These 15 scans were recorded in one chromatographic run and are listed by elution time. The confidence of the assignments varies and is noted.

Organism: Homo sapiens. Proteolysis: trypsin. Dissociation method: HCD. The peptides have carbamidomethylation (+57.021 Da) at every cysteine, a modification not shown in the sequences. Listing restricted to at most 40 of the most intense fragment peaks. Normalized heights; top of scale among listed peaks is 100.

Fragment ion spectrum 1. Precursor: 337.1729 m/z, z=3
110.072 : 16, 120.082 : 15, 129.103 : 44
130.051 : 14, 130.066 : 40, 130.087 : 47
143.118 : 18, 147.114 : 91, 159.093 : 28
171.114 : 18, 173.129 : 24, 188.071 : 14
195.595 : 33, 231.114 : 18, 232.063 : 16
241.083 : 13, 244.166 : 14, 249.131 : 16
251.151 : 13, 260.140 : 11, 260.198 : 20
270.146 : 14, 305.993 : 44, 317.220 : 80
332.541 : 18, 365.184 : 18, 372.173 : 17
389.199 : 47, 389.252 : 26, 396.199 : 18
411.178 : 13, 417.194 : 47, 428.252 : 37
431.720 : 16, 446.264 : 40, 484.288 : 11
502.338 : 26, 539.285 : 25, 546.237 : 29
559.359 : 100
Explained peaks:
  147.11 y1
  260.20 y2
  317.22 y3
  446.26 y4
  129.10 y1-H2O
  130.09 y1-NH3
  428.25 y4-H2O
  417.19 b3-H2O
  546.24 b4-H2O
  260.14 a2
  120.08 imm F
  159.09 imm W
Proposed sequence: WTFEEGIK 0.98

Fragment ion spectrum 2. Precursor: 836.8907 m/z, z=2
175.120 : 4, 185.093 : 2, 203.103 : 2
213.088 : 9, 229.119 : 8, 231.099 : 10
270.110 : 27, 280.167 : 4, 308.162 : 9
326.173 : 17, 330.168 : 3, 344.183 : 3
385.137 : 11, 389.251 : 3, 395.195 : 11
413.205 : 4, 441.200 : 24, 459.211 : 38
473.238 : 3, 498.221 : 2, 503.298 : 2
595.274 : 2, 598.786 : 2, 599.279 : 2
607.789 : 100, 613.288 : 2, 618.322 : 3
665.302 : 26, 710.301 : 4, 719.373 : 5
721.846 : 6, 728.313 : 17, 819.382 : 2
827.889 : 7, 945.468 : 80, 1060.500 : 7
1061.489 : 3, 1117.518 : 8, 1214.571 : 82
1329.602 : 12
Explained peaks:
  175.12 y1
  389.25 y3
  503.30 y4
  618.32 y5
  719.37 y6
  945.47 y8
  473.24 y8²⁺
  1060.50 y9
  1117.52 y10
  1214.57 y11
  607.79 y11²⁺
  1329.60 y12
  665.30 y12²⁺
  721.85 y13²⁺
  231.10 b2
  344.18 b3
  459.21 b4
  613.29 b6
  728.31 b7
  598.79 y11-H2O²⁺
  599.28 y11-NH3²⁺
  213.09 b2-H2O
  326.17 b3-H2O
  441.20 b4-H2O
  595.27 b6-H2O
  710.30 b7-H2O
  203.10 a2
  827.89 parent-H2O²⁺
  229.12 int(LD)
  270.11 int(DPG)
  330.17 int(TLD)
  385.14 int(DPGD)
Proposed sequence: ETLDPGDPETN(deam)NTIR 0.90; alternatively ETLDPGDPETNN(deam)TIR 0.05

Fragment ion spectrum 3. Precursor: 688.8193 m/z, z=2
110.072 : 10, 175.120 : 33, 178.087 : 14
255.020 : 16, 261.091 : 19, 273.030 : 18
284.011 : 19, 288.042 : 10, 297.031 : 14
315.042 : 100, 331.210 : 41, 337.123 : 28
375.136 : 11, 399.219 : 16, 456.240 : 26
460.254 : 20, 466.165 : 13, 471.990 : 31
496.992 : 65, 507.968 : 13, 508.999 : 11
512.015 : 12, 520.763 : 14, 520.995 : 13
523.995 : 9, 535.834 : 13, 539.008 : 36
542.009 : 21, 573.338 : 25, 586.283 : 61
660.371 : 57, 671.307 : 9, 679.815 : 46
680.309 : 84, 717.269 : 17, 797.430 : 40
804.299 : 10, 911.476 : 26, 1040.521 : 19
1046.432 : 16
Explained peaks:
  175.12 y1
  331.21 y3
  460.25 y4
  573.34 y5
  660.37 y6
  797.43 y7
  399.22 y7²⁺
  911.48 y8
  456.24 y8²⁺
  1040.52 y9
  520.76 y9²⁺
  586.28 y10²⁺
  337.12 b2
  466.17 b3
  717.27 b5
  804.30 b6
  1046.43 b8
  178.09 a1
  679.82 parent-H2O²⁺
  680.31 parent-NH3²⁺
  261.09 int(ME)
  375.14 int(MEN)
  110.07 imm H
Proposed sequence: (ac)-YMENHSIEGVR 0.99

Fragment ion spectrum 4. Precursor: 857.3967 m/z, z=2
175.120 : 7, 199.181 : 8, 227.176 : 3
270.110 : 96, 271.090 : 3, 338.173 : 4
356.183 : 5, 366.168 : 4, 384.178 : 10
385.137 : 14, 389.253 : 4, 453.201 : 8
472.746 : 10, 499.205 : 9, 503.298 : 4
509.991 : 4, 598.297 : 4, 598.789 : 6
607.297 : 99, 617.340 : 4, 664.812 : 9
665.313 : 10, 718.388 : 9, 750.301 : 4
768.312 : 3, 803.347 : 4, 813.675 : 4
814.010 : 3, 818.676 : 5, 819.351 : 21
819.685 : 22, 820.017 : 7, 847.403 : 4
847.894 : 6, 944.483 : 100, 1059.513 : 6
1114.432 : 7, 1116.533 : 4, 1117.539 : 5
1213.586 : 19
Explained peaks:
  175.12 y1
  389.25 y3
  503.30 y4
  617.34 y5
  718.39 y6
  944.48 y8
  472.75 y8²⁺
  1059.51 y9
  1116.53 y10
  1213.59 y11
  607.30 y11²⁺
  664.81 y12²⁺
  598.30 y11-H2O²⁺
  598.79 y11-NH3²⁺
  270.11 int(DPG)
  385.14 int(DPGD)
  665.31 y12²⁺ M+1
  1117.54 y10 M+1
Proposed sequence: (ac)-ETLDPGDPETNNTIR 0.90

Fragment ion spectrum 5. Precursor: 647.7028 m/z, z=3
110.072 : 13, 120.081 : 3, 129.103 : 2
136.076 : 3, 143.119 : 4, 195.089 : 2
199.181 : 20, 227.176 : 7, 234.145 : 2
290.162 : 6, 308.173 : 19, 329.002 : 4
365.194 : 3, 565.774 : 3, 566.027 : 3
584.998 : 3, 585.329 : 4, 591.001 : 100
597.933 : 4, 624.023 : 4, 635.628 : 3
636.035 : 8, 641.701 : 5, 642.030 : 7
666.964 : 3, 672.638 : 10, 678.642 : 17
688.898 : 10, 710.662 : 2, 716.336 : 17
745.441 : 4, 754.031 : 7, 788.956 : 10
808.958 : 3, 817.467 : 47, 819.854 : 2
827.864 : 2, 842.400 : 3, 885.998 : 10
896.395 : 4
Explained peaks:
  688.90 y11²⁺
  745.44 y12²⁺
  788.96 y13²⁺
  817.47 y14²⁺
  886.00 y15²⁺
  591.00 y15³⁺
  624.02 y16³⁺
  308.17 b3
  365.19 b4
  808.96 y14-NH3²⁺
  290.16 b3-H2O
  143.12 a2
  641.70 parent-H2O³⁺
  642.03 parent-NH3³⁺
  110.07 imm H
  120.08 imm F
Proposed sequence: AVHGSLPIKMRITFSQR 0.90

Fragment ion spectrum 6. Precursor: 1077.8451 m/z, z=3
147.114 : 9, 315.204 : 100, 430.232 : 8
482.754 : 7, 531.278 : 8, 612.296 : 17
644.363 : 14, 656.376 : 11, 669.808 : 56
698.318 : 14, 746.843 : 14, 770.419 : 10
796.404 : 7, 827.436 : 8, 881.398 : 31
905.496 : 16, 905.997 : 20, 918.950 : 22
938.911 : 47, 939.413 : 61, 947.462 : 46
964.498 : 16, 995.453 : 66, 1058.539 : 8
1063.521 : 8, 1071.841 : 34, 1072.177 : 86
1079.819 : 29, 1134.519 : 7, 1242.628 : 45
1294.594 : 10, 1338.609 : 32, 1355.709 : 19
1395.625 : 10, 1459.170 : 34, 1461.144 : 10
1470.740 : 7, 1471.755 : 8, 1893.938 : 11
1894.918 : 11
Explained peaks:
  147.11 y1
  315.20 y3
  430.23 y4
  531.28 y5
  644.36 y6
  1058.54 y10
  1242.63 y12
  1355.71 y13
  1470.74 y14
  918.95 y18²⁺
  947.46 y19²⁺
  1134.52 y23²⁺
  656.38 b6
  770.42 b7
  827.44 b8
  964.50 b9
  482.75 b9²⁺
  612.30 b12²⁺
  1338.61 b13
  669.81 b13²⁺
  1395.63 b14
  698.32 b14²⁺
  746.84 b15²⁺
  881.40 b18²⁺
  938.91 b19²⁺
  995.45 b20²⁺
  1294.59 b26²⁺
  1459.17 b29²⁺
  1071.84 parent-H2O³⁺
  1072.18 parent-NH3³⁺
  939.41 b19²⁺ M+1
  1471.76 y14 M+1
Proposed sequence: RELASVNGHSGDDGPPGDDLPSGIEDITDPAK 0.99

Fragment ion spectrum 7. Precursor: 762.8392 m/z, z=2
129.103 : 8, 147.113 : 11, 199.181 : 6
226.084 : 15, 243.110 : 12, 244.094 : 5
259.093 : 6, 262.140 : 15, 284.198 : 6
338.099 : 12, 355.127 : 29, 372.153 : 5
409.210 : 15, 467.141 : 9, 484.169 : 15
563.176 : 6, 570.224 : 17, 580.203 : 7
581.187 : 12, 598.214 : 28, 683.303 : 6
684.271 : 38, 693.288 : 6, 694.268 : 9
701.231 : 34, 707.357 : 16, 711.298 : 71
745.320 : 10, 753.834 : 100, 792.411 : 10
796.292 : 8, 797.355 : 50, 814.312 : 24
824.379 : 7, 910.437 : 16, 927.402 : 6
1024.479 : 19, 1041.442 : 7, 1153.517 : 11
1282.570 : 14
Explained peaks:
  147.11 y1
  262.14 y2
  409.21 y3
  684.27 y5
  797.36 y6
  910.44 y7
  1024.48 y8
  1153.52 y9
  1282.57 y10
  243.11 b2
  372.15 b3
  129.10 y1-H2O
  226.08 b2-NH3
  355.13 b3-NH3
  484.17 b4-NH3
  598.21 b5-NH3
  711.30 b6-NH3
  824.38 b7-NH3
  753.83 parent-H2O²⁺
  244.09 int(NE)
  259.09 int(EE)
Proposed sequence: QNEENILN(deam)CFDK 0.99

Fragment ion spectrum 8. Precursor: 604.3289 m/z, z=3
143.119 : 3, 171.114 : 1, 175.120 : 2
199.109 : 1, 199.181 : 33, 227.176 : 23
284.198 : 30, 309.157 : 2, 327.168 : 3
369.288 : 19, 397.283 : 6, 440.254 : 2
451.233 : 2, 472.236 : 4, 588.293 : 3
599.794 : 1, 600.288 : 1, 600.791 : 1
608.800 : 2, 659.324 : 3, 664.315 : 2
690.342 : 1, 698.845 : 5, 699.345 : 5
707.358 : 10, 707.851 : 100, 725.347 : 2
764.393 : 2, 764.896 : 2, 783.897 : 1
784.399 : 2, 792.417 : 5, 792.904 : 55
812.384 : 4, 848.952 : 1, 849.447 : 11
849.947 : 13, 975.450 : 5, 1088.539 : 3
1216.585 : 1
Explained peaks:
  175.12 y1
  451.23 y3
  588.29 y4
  725.35 y5
  812.38 y6
  975.45 y7
  1088.54 y8
  1216.59 y9
  608.80 y9²⁺
  659.32 y10²⁺
  707.85 y11²⁺
  764.39 y12²⁺
  792.90 y13²⁺
  849.45 y14²⁺
  227.18 b2
  284.20 b3
  397.28 b4
  599.79 y9-H2O²⁺
  600.29 y9-NH3²⁺
  698.85 y11-H2O²⁺
  783.90 y13-H2O²⁺
  199.18 a2
  369.29 a4
  143.12 int(LG-CO)
  171.11 int(LG)
  199.11 int(PT)
  309.16 int(PTQ-H2O)
  327.17 int(PTQ)
  440.25 int(IPTQ)
  600.79 y9-NH3²⁺ M+1
  699.35 y11-H2O²⁺ M+1
  764.90 y12²⁺ M+1
  784.40 y13-H2O²⁺ M+1
  849.95 y14²⁺ M+1
Proposed sequence: ILGIPTQLYSHHFQ(deam)R 0.99

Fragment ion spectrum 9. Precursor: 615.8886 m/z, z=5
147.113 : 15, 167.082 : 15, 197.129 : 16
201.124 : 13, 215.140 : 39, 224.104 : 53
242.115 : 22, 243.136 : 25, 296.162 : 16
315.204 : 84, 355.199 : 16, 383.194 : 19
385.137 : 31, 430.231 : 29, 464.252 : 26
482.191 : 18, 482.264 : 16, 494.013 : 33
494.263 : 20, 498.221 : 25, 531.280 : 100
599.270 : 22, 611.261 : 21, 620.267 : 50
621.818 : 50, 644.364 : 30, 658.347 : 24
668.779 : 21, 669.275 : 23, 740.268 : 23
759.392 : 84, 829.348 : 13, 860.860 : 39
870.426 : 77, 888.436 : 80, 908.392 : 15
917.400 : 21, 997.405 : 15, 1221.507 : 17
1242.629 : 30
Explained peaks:
  147.11 y1
  315.20 y3
  430.23 y4
  531.28 y5
  644.36 y6
  759.39 y7
  888.44 y8
  1242.63 y12
  621.82 y12²⁺
  870.43 y17²⁺
  243.14 b2
  620.27 b13²⁺
  860.86 b18²⁺
  917.40 b19²⁺
  201.12 y2-NH3
  296.16 b3-H2O
  383.19 b4-H2O
  482.26 b5-H2O
  611.26 b13-H2O²⁺
  908.39 b19-H2O²⁺
  215.14 a2
  224.10 int(PSG-H2O)
  242.12 int(PSG)
  355.20 int(LPSG)
  385.14 int(DDGP)
  482.19 int(PPGDD)
  498.22 int(PGDDL)
  599.27 int(PSGIED)
Proposed sequence: ELASVNGHSGDDGPPGDDLPSGIEDITDPAK 0.90

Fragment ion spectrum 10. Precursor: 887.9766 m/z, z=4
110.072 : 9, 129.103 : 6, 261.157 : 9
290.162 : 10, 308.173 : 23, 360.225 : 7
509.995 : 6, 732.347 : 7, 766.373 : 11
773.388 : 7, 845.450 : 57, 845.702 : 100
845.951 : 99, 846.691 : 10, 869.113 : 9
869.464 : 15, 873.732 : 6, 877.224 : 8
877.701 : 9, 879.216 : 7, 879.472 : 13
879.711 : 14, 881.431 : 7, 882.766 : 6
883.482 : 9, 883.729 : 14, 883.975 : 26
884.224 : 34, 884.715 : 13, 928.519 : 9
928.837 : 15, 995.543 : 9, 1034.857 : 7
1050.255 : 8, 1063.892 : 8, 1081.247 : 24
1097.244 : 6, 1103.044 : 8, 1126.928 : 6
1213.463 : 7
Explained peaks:
  261.16 y2
  360.23 y3
  766.37 y7
  882.77 y22³⁺
  995.54 y25³⁺
  1081.25 y28³⁺
  1126.93 y29³⁺
  845.45 y29⁴⁺
  308.17 b3
  883.98 b16²⁺
  928.52 b24³⁺
  1063.89 b28³⁺
  129.10 y1-H2O
  290.16 b3-H2O
  883.48 parent-H2O⁴⁺
  883.73 parent-NH3⁴⁺
  110.07 imm H
  845.70 y29⁴⁺ M+1
  845.95 y29⁴⁺ M+2
Proposed sequence: AVHGSLPIKMRITFSQRKVEFLEDFGSDVNK 0.90

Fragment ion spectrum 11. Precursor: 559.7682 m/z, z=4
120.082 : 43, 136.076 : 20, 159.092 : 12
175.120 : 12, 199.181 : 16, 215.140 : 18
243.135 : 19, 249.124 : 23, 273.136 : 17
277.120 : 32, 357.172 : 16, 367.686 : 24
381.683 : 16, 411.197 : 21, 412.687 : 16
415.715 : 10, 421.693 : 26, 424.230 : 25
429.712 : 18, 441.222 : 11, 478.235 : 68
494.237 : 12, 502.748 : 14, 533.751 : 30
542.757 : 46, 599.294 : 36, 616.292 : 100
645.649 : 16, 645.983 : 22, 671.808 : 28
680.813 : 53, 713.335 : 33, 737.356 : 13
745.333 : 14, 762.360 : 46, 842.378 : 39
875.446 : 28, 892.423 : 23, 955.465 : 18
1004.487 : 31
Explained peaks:
  175.12 y1
  441.22 y3
  599.29 y5
  713.34 y6
  357.17 y6²⁺
  842.38 y7
  421.69 y7²⁺
  955.47 y8
  478.24 y8²⁺
  542.76 y9²⁺
  616.29 y10²⁺
  411.20 y10³⁺
  680.81 y11²⁺
  737.36 y12²⁺
  762.36 b11²⁺
  412.69 y7-H2O²⁺
  533.75 y9-H2O²⁺
  671.81 y11-H2O²⁺
  745.33 b5-H2O
  429.71 b6-H2O²⁺
  494.24 b7-H2O²⁺
  215.14 int(LE-CO)
  243.14 int(LE)
  249.12 int(EF-CO)
  277.12 int(EF)
  120.08 imm F
  136.08 imm Y
  159.09 imm W
Proposed sequence: (ac)-NWKEYLEFEIENGTHER 0.99

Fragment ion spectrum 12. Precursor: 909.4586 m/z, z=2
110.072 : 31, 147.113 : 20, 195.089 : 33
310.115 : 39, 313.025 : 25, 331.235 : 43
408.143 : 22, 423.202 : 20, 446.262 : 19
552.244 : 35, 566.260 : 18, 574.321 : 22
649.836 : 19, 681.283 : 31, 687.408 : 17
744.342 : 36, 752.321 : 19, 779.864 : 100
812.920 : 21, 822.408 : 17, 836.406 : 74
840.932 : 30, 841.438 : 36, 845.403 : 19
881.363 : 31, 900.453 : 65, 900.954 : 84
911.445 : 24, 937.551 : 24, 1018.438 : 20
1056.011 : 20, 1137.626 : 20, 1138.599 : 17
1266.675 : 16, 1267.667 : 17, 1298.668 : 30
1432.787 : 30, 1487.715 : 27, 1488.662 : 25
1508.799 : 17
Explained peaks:
  147.11 y1
  331.24 y3
  446.26 y4
  574.32 y5
  687.41 y6
  937.55 y8
  1137.63 y10
  1266.68 y11
  1508.80 y13
  840.93 y15²⁺
  195.09 b2
  310.12 b3
  423.20 b4
  552.24 b5
  681.28 b6
  752.32 b7
  881.36 b8
  1018.44 b9
  566.26 b10²⁺
  744.34 b13²⁺
  779.86 b14²⁺
  836.41 b15²⁺
  900.45 parent-H2O²⁺
  900.95 parent-NH3²⁺
  110.07 imm H
  841.44 y15²⁺ M+1
Proposed sequence: HGN(deam)LEEAEHLLQDAIK 0.99

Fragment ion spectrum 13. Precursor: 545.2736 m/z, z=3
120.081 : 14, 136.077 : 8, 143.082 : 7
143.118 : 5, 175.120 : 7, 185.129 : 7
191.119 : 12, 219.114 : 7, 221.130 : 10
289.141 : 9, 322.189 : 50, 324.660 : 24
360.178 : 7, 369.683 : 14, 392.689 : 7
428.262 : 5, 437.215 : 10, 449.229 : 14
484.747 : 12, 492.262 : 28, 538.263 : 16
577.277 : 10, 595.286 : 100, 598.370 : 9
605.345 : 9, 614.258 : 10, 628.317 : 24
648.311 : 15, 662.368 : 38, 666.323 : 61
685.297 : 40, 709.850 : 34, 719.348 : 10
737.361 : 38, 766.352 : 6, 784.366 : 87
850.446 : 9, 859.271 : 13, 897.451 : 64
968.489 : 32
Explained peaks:
  175.12 y1
  322.19 y2
  437.22 y3
  219.11 y3²⁺
  538.26 y4
  595.29 y5
  666.32 y6
  737.36 y7
  850.45 y8
  614.26 b5
  685.30 b6
  784.37 b7
  392.69 b7²⁺
  897.45 b8
  449.23 b8²⁺
  968.49 b9
  484.75 b9²⁺
  577.28 y5-H2O
  289.14 y5-H2O²⁺
  648.31 y6-H2O
  324.66 y6-H2O²⁺
  719.35 y7-H2O
  360.18 y7-H2O²⁺
  766.35 b7-H2O
  143.08 int(AA)
  185.13 int(LA)
  120.08 imm F
Proposed sequence: (ac)-GTFEHAVLAAGTDFR 0.99

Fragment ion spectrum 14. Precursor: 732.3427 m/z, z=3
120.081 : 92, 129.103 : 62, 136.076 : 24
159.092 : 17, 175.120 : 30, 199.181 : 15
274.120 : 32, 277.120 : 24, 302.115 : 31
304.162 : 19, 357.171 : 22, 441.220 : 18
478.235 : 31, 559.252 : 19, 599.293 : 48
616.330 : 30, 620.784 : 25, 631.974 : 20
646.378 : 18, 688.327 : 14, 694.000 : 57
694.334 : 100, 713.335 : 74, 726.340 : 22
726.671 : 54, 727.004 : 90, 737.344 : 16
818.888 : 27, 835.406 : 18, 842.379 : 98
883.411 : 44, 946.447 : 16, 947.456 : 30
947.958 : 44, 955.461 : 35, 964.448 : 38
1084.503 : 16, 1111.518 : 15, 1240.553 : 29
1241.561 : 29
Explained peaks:
  175.12 y1
  304.16 y2
  441.22 y3
  599.29 y5
  713.34 y6
  357.17 y6²⁺
  842.38 y7
  955.46 y8
  478.24 y8²⁺
  1084.50 y9
  737.34 y12²⁺
  818.89 y13²⁺
  883.41 y14²⁺
  947.46 y15²⁺
  631.97 y15³⁺
  694.00 y16³⁺
  302.12 b2
  559.25 b4
  835.41 b6
  964.45 b7
  1111.52 b8
  1240.55 b9
  620.78 b9²⁺
  946.45 b15²⁺
  274.12 a2
  726.34 parent-H2O³⁺
  726.67 parent-NH3³⁺
  277.12 int(EF)
  120.08 imm F
  136.08 imm Y
  159.09 imm W
  694.33 y16³⁺ M+1
  727.00 parent-NH3³⁺ M+1
  947.96 y15²⁺ M+1
  1241.56 b9 M+1
Proposed sequence: N(deam)WKEYLEFEIENGTHER 0.99

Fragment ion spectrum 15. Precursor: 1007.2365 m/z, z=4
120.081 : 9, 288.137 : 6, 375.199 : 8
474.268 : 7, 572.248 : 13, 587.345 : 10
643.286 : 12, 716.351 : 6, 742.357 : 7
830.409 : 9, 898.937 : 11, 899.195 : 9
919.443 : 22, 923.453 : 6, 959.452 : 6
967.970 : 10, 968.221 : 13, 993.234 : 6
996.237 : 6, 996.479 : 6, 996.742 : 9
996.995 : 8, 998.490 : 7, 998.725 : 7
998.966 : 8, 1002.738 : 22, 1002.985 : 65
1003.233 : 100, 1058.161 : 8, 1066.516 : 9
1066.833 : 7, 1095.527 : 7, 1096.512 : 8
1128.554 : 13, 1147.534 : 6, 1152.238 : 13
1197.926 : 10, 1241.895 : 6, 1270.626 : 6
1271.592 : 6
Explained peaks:
  830.41 y7
  959.45 y8
  919.44 y21³⁺
  1095.53 y27³⁺
  1128.55 y28³⁺
  1152.24 y29³⁺
  1197.93 y30³⁺
  572.25 b5
  643.29 b6
  742.36 b7
  1270.63 b13
  288.14 b3-H2O
  1002.74 parent-H2O⁴⁺
  1002.99 parent-NH3⁴⁺
  120.08 imm F
  1003.23 parent-NH3⁴⁺ M+1
Proposed sequence: GTFEHAVLAAGTDFRSDRLWEMYINWENEQGNLR 0.60